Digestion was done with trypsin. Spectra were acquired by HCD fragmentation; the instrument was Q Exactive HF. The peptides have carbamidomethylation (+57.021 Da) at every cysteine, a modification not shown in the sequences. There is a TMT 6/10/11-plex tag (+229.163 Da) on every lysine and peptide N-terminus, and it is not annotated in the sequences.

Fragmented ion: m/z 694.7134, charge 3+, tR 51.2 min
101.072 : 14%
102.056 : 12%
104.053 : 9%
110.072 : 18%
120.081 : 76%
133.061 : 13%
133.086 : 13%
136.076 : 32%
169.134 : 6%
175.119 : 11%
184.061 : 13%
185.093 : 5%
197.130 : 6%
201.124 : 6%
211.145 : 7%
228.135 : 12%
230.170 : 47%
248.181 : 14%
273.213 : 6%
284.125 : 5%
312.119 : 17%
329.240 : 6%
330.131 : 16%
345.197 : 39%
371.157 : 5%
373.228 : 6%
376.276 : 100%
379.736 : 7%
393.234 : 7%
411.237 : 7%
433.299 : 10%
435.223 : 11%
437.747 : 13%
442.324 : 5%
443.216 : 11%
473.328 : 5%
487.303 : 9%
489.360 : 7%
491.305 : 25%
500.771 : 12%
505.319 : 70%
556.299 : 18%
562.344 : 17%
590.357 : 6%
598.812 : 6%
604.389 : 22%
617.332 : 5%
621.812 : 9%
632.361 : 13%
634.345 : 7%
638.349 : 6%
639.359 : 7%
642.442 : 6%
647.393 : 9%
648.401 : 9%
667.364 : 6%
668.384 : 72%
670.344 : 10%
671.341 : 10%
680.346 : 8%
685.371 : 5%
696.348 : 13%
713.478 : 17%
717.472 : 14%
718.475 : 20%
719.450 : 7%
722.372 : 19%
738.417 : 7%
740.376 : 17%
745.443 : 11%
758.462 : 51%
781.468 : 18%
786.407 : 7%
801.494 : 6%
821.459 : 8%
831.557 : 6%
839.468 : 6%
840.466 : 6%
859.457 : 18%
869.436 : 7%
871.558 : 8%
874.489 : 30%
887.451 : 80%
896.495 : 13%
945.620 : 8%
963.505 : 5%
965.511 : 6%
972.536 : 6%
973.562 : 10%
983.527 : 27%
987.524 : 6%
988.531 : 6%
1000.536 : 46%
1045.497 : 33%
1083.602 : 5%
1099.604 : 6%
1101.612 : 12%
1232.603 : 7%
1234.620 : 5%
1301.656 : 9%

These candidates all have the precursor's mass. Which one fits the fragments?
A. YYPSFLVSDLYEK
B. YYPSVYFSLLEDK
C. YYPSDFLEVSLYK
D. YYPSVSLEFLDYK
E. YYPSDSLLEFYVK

A, that is, YYPSFLVSDLYEK. Series b and y, matched ions: 13 for A, 5 for B, 4 for C, 4 for D and 4 for E.

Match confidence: 99%
Fragment ions: y1 376.276, y2 505.319, y3 668.384, y4 781.468, y5 896.495, y6 983.527, b1 393.234, b2 556.299, b4 740.376, b5 887.451, b6 1000.536, b7 1099.604, b9 1301.656, y6-H2O 965.511, b4-H2O 722.372, b5-H2O 869.436, a5 859.457, a6 972.536, PS internal 185.093, imm(E) 102.056, imm(F) 120.081, imm(Y) 136.076, cleaved tag 230.170